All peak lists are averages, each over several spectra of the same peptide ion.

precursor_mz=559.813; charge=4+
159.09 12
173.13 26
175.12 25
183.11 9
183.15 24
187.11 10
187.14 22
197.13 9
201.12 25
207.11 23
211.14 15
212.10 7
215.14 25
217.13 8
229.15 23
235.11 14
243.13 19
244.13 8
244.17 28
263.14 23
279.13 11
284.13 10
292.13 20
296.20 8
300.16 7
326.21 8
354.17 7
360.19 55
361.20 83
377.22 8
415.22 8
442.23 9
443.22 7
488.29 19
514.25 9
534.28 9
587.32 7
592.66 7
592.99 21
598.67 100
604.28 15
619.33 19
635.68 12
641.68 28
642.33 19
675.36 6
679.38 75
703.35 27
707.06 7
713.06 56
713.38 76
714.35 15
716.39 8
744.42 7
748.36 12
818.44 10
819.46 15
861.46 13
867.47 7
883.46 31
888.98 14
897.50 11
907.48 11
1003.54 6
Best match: VTLEPLERGFGHTLGNALRR
How sure: 90%
Modifications: none
Intensity explained: 37%
Bonds covered: 6 of 19
From protein: DNA-directed RNA polymerase subunit alpha (rpoA, P0A7Z4)
Taxon: Escherichia coli
Identified fragments:
- a2, 173.13
- y1, 175.12
- b2-H2O, 183.11
- b2, 201.12
- b3-H2O, 296.20
- internal-RGF, 361.20
- y16+++, 598.67
- y17+++, 641.68
- y18+++, 679.38
- y19+++, 713.06
- b16++, 861.46
- y16-NH3++, 888.98
- y16++, 897.50

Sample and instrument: Sample organism: Escherichia coli. Fragmentation technique: HCD.